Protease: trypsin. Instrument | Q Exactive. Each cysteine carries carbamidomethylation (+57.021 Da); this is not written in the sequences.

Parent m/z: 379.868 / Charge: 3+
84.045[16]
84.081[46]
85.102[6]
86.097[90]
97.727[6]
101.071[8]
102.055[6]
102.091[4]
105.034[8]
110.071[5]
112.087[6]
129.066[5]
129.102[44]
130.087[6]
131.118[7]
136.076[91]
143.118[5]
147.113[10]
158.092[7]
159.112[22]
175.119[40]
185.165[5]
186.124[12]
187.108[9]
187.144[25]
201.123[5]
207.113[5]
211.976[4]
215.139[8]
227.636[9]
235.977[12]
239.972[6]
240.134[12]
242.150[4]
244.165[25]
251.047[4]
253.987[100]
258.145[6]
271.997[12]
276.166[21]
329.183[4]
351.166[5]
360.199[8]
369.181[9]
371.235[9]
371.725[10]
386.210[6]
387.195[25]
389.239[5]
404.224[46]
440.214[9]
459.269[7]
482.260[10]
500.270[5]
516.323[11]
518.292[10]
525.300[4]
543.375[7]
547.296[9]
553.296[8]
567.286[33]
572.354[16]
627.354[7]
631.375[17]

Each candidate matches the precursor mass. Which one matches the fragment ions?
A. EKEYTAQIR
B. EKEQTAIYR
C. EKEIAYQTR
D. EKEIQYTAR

Choice C (EKEIAYQTR).

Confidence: 99%
Peak assignments:
m/z 175.119: y1
m/z 276.166: y2
m/z 404.224: y3
m/z 567.286: y4
m/z 258.145: b2
m/z 500.270: b4
m/z 158.092: y1-NH3
m/z 386.210: y3-H2O
m/z 240.134: b2-H2O
m/z 482.260: b4-H2O
m/z 553.296: b5-H2O
m/z 102.055: a1
m/z 84.045: imm. E-H2O
m/z 84.081: imm. K-NH3
m/z 86.097: imm. L/I
m/z 101.071: imm. Q
m/z 112.087: imm. R-NH3
m/z 136.076: imm. Y